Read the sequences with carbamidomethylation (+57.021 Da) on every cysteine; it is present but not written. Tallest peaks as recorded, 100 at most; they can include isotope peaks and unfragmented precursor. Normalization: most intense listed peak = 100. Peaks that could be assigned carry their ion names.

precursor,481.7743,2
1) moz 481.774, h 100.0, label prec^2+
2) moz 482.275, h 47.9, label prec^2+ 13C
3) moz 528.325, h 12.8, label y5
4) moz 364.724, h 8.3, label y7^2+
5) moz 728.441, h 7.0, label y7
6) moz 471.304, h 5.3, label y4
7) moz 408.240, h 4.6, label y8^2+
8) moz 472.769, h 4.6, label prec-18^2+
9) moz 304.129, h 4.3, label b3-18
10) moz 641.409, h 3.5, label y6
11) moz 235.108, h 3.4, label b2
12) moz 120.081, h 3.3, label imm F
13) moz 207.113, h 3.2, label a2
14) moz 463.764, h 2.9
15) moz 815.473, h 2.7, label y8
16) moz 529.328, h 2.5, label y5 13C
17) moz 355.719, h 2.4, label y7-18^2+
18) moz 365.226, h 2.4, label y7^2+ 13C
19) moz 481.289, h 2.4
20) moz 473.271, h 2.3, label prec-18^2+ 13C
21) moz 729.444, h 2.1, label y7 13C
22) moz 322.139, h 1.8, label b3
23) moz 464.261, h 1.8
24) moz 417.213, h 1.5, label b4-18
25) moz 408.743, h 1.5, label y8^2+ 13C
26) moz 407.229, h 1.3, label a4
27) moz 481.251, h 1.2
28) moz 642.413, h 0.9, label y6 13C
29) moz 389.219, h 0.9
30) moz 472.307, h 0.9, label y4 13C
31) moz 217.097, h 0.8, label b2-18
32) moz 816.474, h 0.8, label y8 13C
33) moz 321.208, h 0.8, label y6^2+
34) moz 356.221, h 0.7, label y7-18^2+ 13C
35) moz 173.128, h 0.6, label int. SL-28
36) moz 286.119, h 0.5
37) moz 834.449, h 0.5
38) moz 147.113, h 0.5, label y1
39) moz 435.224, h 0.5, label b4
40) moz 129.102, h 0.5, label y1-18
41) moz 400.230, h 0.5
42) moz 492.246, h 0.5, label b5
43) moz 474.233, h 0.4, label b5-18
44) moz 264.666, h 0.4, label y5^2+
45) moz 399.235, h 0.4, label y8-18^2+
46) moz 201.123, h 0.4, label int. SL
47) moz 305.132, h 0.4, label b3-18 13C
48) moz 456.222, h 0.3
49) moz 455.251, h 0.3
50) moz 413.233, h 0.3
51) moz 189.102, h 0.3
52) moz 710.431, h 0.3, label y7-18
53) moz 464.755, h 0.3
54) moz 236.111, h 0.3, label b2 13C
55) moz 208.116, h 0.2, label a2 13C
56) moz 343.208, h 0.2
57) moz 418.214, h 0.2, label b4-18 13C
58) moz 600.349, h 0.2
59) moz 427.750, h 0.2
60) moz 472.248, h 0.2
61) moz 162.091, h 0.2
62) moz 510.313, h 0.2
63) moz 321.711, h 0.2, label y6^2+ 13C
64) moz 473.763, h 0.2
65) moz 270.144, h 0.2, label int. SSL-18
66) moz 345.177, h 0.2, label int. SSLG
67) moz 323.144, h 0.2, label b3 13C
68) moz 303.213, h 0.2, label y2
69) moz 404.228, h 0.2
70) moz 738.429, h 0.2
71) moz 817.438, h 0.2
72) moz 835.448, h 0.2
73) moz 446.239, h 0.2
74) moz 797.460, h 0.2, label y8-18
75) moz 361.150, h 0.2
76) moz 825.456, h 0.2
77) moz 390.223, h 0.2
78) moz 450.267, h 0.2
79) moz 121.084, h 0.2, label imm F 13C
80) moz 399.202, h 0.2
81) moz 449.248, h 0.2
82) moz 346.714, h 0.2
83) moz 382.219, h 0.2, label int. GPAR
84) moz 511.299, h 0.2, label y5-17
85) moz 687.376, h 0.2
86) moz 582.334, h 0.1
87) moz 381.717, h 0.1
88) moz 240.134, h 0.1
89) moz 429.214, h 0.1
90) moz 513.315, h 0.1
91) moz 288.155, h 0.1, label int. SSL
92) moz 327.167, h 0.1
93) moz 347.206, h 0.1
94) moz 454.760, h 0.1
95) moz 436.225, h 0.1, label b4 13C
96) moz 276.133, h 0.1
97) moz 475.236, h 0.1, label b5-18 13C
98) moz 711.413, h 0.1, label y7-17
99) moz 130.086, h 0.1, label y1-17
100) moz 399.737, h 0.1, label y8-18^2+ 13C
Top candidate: FSSLGPARK, almost certain, 99%
Chemical formula: C43H71N13O12
Theoretical neutral mass: 961.5345 Da
Precursor error: -0.5 ppm
Share of listed intensity explained: 93%
Backbone bonds with an ion: 7 of 8
Precursor neutral mass: 961.534 Da
Stretches of unproven order: P6-A7

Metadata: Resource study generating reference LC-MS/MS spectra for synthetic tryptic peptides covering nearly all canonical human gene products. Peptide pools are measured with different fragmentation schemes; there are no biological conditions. Experimental condition: run type: standard. Which fragmentation method? HCD. The sample consists of synthetic peptides.